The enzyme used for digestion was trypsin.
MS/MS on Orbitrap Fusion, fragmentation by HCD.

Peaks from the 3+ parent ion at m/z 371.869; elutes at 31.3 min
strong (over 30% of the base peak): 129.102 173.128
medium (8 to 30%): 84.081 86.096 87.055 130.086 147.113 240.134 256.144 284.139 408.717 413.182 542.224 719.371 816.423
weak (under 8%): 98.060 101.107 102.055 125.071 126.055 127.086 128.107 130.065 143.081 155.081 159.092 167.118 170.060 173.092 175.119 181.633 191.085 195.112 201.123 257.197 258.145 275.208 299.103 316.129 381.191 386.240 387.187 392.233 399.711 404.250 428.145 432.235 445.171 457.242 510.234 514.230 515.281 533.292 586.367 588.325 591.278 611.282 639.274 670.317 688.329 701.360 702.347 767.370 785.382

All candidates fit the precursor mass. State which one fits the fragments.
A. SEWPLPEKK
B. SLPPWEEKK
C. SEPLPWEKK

Result: B, SLPPWEEKK.

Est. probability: 0.99
Matched peaks: 147.113 y1; 275.208 y2; 404.250 y3; 533.292 y4; 719.371 y5; 816.423 y6; 408.717 y6^2; 457.242 y7^2; 201.123 b2; 129.102 y1-18; 130.086 y1-17; 257.197 y2-18; 386.240 y3-18; 515.281 y4-18; 258.145 y4-18^2; 701.360 y5-18; 702.347 y5-17; 399.711 y6-18^2; 173.128 a2; 167.118 internal-PP-28; 195.112 internal-PP; 256.144 internal-PW-28; 284.139 internal-PW; 316.129 internal-WE; 381.191 internal-PPW; 387.187 internal-EEK; 413.182 internal-PWE; 445.171 internal-WEE; 510.234 internal-PPWE; 542.224 internal-PWEE; 639.274 internal-PPWEE; 670.317 internal-PWEEK; 767.370 internal-PPWEEK; 84.081 immonium K-17; 86.096 immonium L/I; 101.107 immonium K; 102.055 immonium E; 159.092 immonium W